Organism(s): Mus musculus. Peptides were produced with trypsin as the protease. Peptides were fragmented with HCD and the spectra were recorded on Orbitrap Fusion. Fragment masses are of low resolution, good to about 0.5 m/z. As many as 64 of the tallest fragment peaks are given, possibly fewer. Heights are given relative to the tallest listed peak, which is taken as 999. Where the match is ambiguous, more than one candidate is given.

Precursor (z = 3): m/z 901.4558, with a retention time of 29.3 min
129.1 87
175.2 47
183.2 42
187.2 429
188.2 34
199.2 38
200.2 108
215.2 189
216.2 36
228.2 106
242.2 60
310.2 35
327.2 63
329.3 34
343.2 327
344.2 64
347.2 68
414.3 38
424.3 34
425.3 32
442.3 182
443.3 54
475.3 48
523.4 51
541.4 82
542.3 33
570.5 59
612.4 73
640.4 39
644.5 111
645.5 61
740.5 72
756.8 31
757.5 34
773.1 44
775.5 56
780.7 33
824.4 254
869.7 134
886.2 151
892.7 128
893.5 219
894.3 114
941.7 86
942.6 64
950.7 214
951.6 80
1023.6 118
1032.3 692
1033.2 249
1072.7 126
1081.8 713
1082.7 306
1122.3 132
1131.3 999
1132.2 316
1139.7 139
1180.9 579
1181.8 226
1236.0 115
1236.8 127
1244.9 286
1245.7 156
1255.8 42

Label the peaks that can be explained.
ion	m/z
y3 +EAK	347.2
y4 +K	475.3
y5 +H	612.4
y6 +Q	740.5
y9 +TLK	1082.7
y10 +G	1139.7
y10^2	570.5
y15^2	886.2
y16^2 +E	950.7
y17^2 +Y	1032.3
y18^2 +V	1081.8
y19^2 +V	1131.3
y20^2 +V	1180.9
y21^2 +Q	1244.9
b2 +TL	215.2
b3 +Q	343.2
b4 +V	442.3
b5 +V	541.4
b6 +V	640.4
y1-H2O	129.1
y2-H2O	200.2
y3-H2O	329.3
y16-H2O^2	941.7
y18-H2O^2	1072.7
y19-H2O^2	1122.3
b4-H2O	424.3
b5-H2O	523.4
a2	187.2
a4	414.3
a7	775.5
b4 isotope	443.3
b5 isotope	542.3

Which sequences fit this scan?
1. TLQVVVYEEEEEDGTLKQHKEAK | 99%

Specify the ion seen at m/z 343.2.
The ion at m/z 343.2 is b3, corresponding to the first 3 residues (TLQ), charge 1+.

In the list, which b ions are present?
b2, b3, b4, b5 and b6.

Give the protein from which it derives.
Sickle tail protein (Skt, A2AQ25), residues 1601 to 1623; it is shared, with other genes numbering 1.